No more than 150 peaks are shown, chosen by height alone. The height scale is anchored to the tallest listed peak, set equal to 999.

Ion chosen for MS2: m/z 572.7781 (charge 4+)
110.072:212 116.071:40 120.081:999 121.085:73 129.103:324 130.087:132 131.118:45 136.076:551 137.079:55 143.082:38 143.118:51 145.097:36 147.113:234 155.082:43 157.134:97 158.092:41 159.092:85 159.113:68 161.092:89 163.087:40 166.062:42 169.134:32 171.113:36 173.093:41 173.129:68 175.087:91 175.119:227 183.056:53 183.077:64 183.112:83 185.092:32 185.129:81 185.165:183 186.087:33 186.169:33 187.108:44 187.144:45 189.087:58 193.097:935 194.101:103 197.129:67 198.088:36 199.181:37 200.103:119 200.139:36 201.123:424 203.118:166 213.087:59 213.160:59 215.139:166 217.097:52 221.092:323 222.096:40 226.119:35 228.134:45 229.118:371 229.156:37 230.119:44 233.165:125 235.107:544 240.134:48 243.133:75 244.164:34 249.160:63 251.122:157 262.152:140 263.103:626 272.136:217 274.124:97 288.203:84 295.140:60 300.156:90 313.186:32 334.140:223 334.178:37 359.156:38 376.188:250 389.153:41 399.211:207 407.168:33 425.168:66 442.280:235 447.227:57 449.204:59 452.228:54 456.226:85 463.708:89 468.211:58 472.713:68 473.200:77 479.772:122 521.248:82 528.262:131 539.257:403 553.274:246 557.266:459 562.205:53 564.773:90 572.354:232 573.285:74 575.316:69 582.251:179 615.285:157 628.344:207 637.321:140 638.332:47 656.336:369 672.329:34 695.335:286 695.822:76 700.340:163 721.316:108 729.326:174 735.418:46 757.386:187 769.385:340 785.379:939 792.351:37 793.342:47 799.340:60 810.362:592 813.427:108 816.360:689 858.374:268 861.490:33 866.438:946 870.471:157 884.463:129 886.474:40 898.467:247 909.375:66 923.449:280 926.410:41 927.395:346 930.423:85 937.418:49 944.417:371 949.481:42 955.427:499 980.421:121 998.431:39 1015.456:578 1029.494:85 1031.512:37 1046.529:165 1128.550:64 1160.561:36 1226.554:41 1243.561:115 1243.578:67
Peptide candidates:
  RDPTSVELFDLAQSNSEHSR: near certain
Modifications: none
Monoisotopic mass: 2287.0829 Da
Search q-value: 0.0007
Neutral mass: 2287.083 Da
Order taken from the database: R1-D2, P3-S5, S16-E17
Peak identities: 175.119 is y1+, 262.152 is y2+, 399.211 is y3+, 615.285 is y5+, 729.326 is y6+, 816.360 is y7+, 944.417 is y8+, 472.713 is y8++, 1015.456 is y9+, 1128.550 is y10+, 564.773 is y10++, 1243.561 is y11+, 695.822 is y12++, 272.136 is b2+, 557.266 is b5+, 656.336 is b6+, 785.379 is b7+, 898.467 is b8+, 1160.561 is b10+, 637.321 is b11++, 158.092 is y1-NH3+, 799.340 is y7-NH3+, 926.410 is y8-H2O+, 927.395 is y8-NH3+, 463.708 is y8-H2O++, 998.431 is y9-NH3+, 1226.554 is y11-NH3+, 452.228 is b4-H2O+, 539.257 is b5-H2O+, 638.332 is b6-H2O+, 628.344 is a6+, 757.386 is a7+, 870.471 is a8+, 300.156 is DLA internal, 313.186 is LAQ internal, 376.188 is LFD internal, 447.227 is FDLA internal, 110.072 is imm H, 120.081 is imm F, 121.085 is imm F iso1

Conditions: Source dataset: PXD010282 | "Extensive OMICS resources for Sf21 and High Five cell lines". Species listed for the study: Spodoptera frugiperda and Trichoplusia ni. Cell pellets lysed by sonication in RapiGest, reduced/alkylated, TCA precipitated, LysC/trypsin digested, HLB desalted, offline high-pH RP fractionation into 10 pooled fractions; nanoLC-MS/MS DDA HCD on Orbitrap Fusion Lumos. The digest was prepared with trypsin. Note that fragments of known charge are reported as if singly charged.